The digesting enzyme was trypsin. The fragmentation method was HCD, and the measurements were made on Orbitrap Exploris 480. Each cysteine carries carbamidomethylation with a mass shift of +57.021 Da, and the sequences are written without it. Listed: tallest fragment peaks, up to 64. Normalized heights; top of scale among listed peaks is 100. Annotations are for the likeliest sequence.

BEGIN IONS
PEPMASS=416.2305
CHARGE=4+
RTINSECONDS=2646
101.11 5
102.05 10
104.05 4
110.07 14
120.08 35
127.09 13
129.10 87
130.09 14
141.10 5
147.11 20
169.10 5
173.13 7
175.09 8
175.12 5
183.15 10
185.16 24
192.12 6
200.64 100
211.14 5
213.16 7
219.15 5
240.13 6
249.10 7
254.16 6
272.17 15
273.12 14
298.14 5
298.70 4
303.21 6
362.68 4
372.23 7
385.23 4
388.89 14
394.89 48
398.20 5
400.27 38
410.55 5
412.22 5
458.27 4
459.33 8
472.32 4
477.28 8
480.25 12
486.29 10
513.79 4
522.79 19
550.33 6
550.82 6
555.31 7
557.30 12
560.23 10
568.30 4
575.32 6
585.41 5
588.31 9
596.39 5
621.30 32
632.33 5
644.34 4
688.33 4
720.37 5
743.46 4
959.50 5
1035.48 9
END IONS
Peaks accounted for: 147.11: y1 | 303.21: y2 | 400.27: y3 | 200.64: y3^2 | 959.50: y8 | 480.25: y8^2 | 644.34: y11^2 | 575.32: b5 | 129.10: y1-H2O | 130.09: y1-NH3 | 192.12: y3-NH3^2 | 211.14: b2-NH3 | 557.30: b5-H2O | 101.11: a1 | 298.14: internal PAE | 560.23: internal PAEFD | 102.05: imm(E) | 120.08: imm(F)
Proposed peptides: {"KVFAEKPAEFDPRK": "90%"}
Modified residues: none
Monoisotopic mass: 1660.8937 Da
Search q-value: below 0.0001